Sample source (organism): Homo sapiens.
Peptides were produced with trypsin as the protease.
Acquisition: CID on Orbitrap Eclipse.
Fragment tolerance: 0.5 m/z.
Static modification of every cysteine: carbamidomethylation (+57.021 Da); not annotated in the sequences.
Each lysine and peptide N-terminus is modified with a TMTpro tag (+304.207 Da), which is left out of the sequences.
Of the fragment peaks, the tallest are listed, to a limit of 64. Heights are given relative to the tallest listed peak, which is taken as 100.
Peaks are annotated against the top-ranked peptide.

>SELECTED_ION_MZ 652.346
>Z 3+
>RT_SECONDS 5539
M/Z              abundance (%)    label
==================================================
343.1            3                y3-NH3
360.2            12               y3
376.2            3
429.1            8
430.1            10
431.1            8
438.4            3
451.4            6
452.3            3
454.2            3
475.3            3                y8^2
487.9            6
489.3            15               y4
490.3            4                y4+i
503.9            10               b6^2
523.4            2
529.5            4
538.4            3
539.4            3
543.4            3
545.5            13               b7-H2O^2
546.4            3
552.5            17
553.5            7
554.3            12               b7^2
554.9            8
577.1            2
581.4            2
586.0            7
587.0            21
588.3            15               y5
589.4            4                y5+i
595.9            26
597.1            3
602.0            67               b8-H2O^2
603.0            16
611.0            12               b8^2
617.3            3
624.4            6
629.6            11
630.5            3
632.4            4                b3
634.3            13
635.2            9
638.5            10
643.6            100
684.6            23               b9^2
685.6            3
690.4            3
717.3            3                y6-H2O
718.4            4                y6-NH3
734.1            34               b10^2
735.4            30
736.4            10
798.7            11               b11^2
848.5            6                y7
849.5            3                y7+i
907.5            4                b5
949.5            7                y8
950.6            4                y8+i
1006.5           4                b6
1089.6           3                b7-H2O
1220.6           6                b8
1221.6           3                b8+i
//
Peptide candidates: {"DVLCDVTIFVEGQR": 0.90}
Mods: only the fixed ones
Elemental formula: C79[13C]7H140N20[15N]2O27S
Monoisotopic mass: 1954.0155 Da
Matched intensity: 43%
Cleavages seen: 8 of 13
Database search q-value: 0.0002
Species: Homo sapiens
Stretches of unproven order: D1-L3, C4-D5, G12-R14